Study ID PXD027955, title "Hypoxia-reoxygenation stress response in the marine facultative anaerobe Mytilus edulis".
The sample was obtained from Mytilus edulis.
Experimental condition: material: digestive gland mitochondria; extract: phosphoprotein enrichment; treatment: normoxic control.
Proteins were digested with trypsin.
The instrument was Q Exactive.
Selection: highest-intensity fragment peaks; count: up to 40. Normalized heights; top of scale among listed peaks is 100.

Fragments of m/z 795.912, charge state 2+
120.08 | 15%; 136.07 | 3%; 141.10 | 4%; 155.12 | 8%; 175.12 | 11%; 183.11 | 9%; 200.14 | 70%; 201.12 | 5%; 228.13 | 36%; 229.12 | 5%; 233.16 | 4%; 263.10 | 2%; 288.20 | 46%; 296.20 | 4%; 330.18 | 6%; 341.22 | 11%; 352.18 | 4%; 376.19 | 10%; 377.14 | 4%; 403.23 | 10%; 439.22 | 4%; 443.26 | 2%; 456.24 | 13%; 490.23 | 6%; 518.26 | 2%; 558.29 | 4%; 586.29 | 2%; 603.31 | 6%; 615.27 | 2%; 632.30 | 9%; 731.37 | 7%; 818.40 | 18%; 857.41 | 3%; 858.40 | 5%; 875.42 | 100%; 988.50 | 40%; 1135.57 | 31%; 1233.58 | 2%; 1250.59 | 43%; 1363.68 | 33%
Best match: NILDFIGSVNDDIR, probability 0.99
PTMs: none | Explained intensity: 89%
Peak assignments: y8 875.42, a2 200.14, y2 288.20, y11 1250.59, y9 988.50, b2 228.13, y12 1363.68, y10 1135.57, y7 818.40, immonium F 120.08, b4 456.24, y1 175.12, b3 341.22, y3 403.23, internal LDF 376.19, y5 632.30, y6 731.37, b5 603.31, internal LD 229.12, internal LD-CO 201.12, b4-NH3 439.22, y8-H2O 857.41, b5-NH3 586.29, y5-NH3 615.27, internal DF 263.10, y4 518.26